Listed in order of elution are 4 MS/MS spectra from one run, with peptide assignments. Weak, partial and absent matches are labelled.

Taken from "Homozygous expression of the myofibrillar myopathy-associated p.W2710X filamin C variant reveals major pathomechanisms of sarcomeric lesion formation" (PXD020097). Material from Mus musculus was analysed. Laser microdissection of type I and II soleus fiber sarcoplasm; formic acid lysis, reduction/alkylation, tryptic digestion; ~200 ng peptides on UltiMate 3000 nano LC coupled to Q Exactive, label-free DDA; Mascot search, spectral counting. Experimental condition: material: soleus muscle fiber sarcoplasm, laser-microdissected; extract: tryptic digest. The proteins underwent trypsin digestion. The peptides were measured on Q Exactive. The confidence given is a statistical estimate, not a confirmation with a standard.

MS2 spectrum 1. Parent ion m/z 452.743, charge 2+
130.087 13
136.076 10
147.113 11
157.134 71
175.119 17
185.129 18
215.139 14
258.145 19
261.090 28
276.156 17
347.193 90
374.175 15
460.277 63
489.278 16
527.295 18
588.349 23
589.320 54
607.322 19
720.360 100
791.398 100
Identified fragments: 147.113 y1, 276.156 y2, 347.193 y3, 460.277 y4, 589.320 y5, 720.360 y6, 791.398 y7, 185.129 b2, 130.087 y1-NH3, 258.145 y2-H2O, 157.134 a2, 261.090 int. ME, 374.175 int. MEI
What it could be:
* LAMEIAEK, probability 99%
Mods: none
Monoisotopic mass: 903.4736 Da
Bonds covered: 7 of 7
Peptide ends: one end was not made by the enzyme

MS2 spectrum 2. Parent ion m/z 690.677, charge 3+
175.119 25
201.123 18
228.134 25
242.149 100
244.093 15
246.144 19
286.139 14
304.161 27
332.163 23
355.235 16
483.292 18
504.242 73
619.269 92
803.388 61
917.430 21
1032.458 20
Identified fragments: 175.119 y1, 304.161 y2, 504.242 y4, 619.269 y5, 803.388 y7, 917.430 y8, 1032.458 y9, 242.149 b2, 355.235 b3, 483.292 b4, 228.134 int. QV, 244.093 int. QD
What it could be:
* LQLQVQAEQDNLADAEER, probability 99%
Mods: none
Monoisotopic mass: 2069.0025 Da
Bonds covered: 10 of 17
Peptide ends: one end was not made by the enzyme

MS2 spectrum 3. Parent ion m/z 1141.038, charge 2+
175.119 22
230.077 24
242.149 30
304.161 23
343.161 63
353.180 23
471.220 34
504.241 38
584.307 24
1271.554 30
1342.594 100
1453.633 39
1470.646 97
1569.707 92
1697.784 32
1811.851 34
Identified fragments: 175.119 y1, 304.161 y2, 504.241 y4, 1271.554 y11, 1342.594 y12, 1470.646 y13, 1569.707 y14, 1697.784 y15, 230.077 b2, 343.161 b3, 471.220 b4, 584.307 b5, 1453.633 y13-NH3, 242.149 int. LQ, 353.180 int. LAD[Dehydrated]A
What it could be:
* NDLQLQVQAEQDNLAD[Dehydrated]AEER, probability 40%
* NDLQLQVQAEQD[Dehydrated]NLADAEER, probability 35%
* NDLQLQVQAE[Dehydrated]QDNLADAEER, probability 10%
These differ only in where the modification sits.

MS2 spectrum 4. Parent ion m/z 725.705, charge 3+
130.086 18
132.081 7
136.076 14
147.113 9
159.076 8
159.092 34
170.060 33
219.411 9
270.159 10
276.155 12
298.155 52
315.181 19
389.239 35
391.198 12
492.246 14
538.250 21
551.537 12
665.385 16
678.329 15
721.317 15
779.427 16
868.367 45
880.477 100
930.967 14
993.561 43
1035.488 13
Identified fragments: 147.113 y1, 276.155 y2, 389.239 y3, 665.385 y5, 779.427 y6, 880.477 y7, 993.561 y8, 930.967 y17²⁺, 315.181 b2, 130.086 y1-NH3, 298.155 b2-NH3, 1035.488 b10-H2O, 391.198 int. NYI, 492.246 int. ITNY, 538.250 int. PPLDD, 136.076 imm(Y), 159.092 imm(W)
What it could be:
* WKPPLDDGGSEITNYIIEK, probability 90%
Mods: none
Monoisotopic mass: 2174.0895 Da
Bonds covered: 8 of 18
Peptide ends: one end was not made by the enzyme